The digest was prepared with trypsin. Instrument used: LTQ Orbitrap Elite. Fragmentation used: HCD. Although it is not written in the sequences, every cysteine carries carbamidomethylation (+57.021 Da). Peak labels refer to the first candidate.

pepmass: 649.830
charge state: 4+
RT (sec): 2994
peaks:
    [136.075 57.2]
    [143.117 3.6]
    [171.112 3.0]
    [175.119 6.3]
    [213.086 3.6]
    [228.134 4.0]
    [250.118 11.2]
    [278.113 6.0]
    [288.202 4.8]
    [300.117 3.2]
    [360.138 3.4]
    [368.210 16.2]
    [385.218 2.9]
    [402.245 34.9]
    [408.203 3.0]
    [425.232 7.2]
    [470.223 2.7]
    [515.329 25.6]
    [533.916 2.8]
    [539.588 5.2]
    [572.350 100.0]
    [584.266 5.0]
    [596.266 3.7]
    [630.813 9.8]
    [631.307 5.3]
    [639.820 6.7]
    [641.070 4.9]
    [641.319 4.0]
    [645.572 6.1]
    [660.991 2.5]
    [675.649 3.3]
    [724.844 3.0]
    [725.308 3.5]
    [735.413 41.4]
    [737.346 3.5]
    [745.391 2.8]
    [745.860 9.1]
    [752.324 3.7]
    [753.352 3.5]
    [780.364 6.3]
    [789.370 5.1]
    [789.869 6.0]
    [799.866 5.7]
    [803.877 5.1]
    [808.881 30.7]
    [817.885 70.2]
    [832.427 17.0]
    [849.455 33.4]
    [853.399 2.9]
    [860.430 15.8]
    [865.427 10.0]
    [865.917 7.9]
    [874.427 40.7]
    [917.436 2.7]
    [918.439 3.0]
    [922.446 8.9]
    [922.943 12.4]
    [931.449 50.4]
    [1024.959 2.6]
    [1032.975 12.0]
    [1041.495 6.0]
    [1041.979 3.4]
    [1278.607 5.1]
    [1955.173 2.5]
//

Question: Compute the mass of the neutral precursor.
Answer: (m/z − 1.00728) × 4 = 2595.291 Da.

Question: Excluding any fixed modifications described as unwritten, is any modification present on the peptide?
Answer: No reportable modification.

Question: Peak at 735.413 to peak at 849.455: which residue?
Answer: Delta = 114.042; match: asparagine (N) (residue mass 114.043).

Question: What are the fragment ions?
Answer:
- y(1) +R, 175.12
- y(2) +I, 288.20
- y(3) +N, 402.25
- y(4) +L, 515.33
- y(5) +G, 572.35
- y(6) +Y, 735.41
- y(6)++, 368.21
- y(7) +N, 849.46
- y(7)++, 425.23
- b(3) +ETE, 360.14
- b(5) +VH, 596.27
- b(6) +E, 725.31
- b(7) +K, 853.40
- b(11)++, 639.82
- b(13)++ +PD, 745.86
- b(14)++ +S, 789.37
- b(15)++ +G, 817.89
- b(16)++ +L, 874.43
- b(17)++ +N, 931.45
- b(18)+++ +Y, 675.65
- b(19)++ +G, 1041.50
- y(3)-NH3, 385.22
- y(7)-NH3, 832.43
- b(2)-H2O, 213.09
- b(11)-H2O++, 630.81
- b(11)-NH3++, 631.31
- b(13)-NH3++, 737.35
- b(14)-H2O++, 780.36
- b(15)-H2O++, 808.88
- b(16)-H2O++, 865.43
- b(16)-NH3++, 865.92
- b(17)-H2O++, 922.45
- b(17)-NH3++, 922.94
- b(19)-NH3++, 1032.98
- prec-NH3++++, 645.57
- internal GL-CO, 143.12
- internal GL, 171.11
- internal LN, 228.13
- internal NY-CO, 250.12
- internal NY, 278.11
- internal PDS, 300.12
- internal PDSGL, 470.22
- internal PDSGLN, 584.27
- Imm-Y, 136.08
- b(14)++ isotope, 789.87

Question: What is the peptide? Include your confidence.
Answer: ETEVHEKPSQLPDSGLNYGLNIR
Estimated probability: 99%

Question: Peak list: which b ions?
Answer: b3, b5, b6, b7, b11, b13, b14, b15, b16, b17, b18 and b19.